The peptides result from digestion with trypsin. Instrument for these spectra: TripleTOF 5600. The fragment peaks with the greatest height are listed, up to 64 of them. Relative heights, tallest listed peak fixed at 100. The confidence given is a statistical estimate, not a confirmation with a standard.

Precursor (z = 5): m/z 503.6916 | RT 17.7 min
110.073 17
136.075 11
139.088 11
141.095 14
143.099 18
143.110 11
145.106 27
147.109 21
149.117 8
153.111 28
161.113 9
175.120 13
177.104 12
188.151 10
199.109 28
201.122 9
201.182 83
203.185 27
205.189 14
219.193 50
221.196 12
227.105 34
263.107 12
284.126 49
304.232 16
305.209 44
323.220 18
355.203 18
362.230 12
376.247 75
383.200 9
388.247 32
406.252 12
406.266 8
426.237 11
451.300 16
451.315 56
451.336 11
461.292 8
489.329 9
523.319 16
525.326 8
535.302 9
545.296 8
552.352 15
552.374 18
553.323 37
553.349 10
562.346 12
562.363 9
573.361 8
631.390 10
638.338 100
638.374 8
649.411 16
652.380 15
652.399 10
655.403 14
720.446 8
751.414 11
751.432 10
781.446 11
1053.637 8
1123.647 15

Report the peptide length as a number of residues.
16 residues in total.

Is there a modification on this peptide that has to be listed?
Yes. On the peptide: an iTRAQ 8-plex tag on the N-terminus, an iTRAQ 8-plex tag on K7 and an iTRAQ 8-plex tag on K16.

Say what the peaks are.
305.209 intact tag; 376.247 b1; 451.315 y1; 523.319 b2; 552.374 y2; 638.338 b3; 649.411 y3; 720.446 y4; 751.432 b4

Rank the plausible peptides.
[iTRAQ8plex]-AFDLASK[iTRAQ8plex]PEGVAAPTK[iTRAQ8plex]
Probability: 99%

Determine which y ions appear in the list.
y1, y2, y3 and y4.

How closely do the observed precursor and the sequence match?
The calculated m/z equals 503.6997; accordingly, the error equals -16.1 ppm.

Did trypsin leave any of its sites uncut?
No missed cleavages.

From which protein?
NAD(P)-binding domain-containing protein (Ahy_B02g060727, A0A445AJ72), residues 227 to 242 (shared; other genes: 1).